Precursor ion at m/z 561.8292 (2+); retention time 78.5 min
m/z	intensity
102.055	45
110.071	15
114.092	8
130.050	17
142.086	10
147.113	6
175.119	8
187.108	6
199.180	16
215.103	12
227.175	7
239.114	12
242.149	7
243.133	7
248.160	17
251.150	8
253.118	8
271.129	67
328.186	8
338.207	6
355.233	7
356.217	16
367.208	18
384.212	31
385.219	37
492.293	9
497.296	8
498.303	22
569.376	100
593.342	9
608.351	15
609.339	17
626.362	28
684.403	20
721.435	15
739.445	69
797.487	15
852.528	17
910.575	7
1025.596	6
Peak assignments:
739.445  y6
271.129  b2
102.055  Imm-E
385.219  y3
384.212  b3
626.362  y5
498.303  y4
367.208  y3-18
248.160  y2
852.528  y7
609.339  y5-17
356.217  a3
199.180  internal IL-28
721.435  y6-18
110.071  Imm-H
608.351  y5-18
239.114  internal HT
142.086  b1
492.293  internal LQIH
251.150  internal IH
253.118  b2-18
497.296  b4
114.092  a1
227.175  internal IL
242.149  internal LQ
355.233  internal ILQ
243.133  a2
147.113  y1
Call: [Formyl]-LEILQIHTK (fairly confident)
Modifications: formylation on the N-terminus | Elemental formula: C51H87N13O15 | Theoretical neutral mass: 1121.6445 Da | Precursor mass error: -0.5 ppm | Intensity explained: 72% | Backbone bonds with an ion: 8 of 8 | Protein's organism: Homo sapiens | Precursor neutral mass: 1121.644 Da

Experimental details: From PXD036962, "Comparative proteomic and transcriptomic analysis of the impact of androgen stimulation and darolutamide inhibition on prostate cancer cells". The sample was sourced from Homo sapiens. Recorded for this sample: strain: VCaP; material: prostate cancer cell line. The protein sample was treated with trypsin for digestion. Acquisition: HCD on Q Exactive Plus.